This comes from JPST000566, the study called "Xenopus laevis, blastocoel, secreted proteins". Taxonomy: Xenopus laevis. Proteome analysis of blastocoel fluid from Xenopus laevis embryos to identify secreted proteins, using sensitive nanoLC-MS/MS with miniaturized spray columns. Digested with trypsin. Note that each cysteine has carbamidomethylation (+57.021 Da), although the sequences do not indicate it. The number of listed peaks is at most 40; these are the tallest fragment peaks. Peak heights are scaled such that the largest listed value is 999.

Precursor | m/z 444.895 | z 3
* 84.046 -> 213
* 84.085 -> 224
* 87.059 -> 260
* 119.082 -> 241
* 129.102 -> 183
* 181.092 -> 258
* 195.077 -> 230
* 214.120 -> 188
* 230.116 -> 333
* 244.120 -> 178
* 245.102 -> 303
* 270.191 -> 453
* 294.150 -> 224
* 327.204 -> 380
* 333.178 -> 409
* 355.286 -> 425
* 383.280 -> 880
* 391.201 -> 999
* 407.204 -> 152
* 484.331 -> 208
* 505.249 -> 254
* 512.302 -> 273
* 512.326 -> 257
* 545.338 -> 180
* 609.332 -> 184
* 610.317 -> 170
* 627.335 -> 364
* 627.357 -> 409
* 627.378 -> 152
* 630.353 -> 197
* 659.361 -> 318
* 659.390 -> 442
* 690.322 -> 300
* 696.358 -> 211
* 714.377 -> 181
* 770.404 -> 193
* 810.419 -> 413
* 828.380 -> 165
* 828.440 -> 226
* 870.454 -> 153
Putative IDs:
#1 RLIEDSNNPM[+15.9949]K (99%)
Modifications: oxidation on M10 | Formula: C54H93N17O20S | Calculated monoisotopic mass: 1331.6503 Da | Share of listed intensity explained: 56% | From protein: Serine protease inhibitor A6 (serpina6, Q00387) | Organism: Xenopus laevis | Precursor neutral mass: 1331.663 Da | Residues whose order the peaks leave open: R1-L2, M10-K11
Fragment annotation:
* 294.150 = y2
* 391.201 = y3
* 505.249 = y4
* 270.191 = b2
* 383.280 = b3
* 512.326 = b4
* 627.357 = b5
* 714.377 = b6
* 828.440 = b7
* 129.102 = y1-H2O
* 327.204 = y3-CH4SO
* 609.332 = b5-H2O
* 610.317 = b5-NH3
* 696.358 = b6-H2O
* 810.419 = b7-H2O
* 355.286 = a3
* 484.331 = a4
* 245.102 = internal PM[+15.9949]
* 84.046 = immonium E-H2O